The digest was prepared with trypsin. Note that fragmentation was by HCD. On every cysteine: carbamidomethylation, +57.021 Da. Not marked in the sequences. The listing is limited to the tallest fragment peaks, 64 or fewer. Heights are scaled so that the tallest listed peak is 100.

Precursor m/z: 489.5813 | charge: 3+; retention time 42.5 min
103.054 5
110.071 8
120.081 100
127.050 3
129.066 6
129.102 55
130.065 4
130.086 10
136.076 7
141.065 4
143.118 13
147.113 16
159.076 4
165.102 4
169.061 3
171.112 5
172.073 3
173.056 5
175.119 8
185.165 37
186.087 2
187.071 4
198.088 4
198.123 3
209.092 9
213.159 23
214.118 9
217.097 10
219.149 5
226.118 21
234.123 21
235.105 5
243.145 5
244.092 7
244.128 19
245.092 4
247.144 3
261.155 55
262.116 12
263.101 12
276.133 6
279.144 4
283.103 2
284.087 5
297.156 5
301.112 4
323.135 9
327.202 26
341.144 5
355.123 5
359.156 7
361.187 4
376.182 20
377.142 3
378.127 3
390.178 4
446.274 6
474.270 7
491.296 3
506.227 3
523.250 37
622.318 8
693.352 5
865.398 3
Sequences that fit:
* IVNFQGDAVFDNK (99%)
PTMs: none; Formula: C66H99N17O21; Mass error: +1.3 ppm; Bond coverage: 10 of 12; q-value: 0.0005; Neutral mass: 1465.722 Da; Order not shown by the fragments: I1-V2, G6-D7
Interpreted peaks:
103.054 5 n/a
110.071 8 n/a
120.081 100 imm. F
127.050 3 n/a
129.066 6 n/a
129.102 55 y1-H2O
130.065 4 n/a
130.086 10 y1-NH3
136.076 7 n/a
141.065 4 n/a
143.118 13 int. AV-CO
147.113 16 y1
159.076 4 int. DA-CO
165.102 4 n/a
169.061 3 n/a
171.112 5 int. AV
172.073 3 n/a
173.056 5 int. GD
175.119 8 n/a
185.165 37 a2
186.087 2 int. QG
187.071 4 int. DA
198.088 4 n/a
198.123 3 n/a
209.092 9 n/a
213.159 23 b2
214.118 9 int. VN
217.097 10 n/a
219.149 5 int. VF-CO
226.118 21 n/a
234.123 21 int. NF-CO
235.105 5 int. FD-CO
243.145 5 y2-H2O
244.092 7 int. GDA
244.128 19 y2-NH3
245.092 4 n/a
247.144 3 int. VF
261.155 55 y2
262.116 12 int. NF
263.101 12 int. FD
276.133 6 int. FQ
279.144 4 n/a
283.103 2 n/a
284.087 5 n/a
297.156 5 n/a
301.112 4 int. QGD
323.135 9 n/a
327.202 26 b3
341.144 5 n/a
355.123 5 n/a
359.156 7 y3-NH3
361.187 4 int. VNF
376.182 20 y3
377.142 3 int. FDN
378.127 3 n/a
390.178 4 int. NFQ
446.274 6 a4
474.270 7 b4
491.296 3 n/a
506.227 3 y4-NH3
523.250 37 y4
622.318 8 y5
693.352 5 y6
865.398 3 y8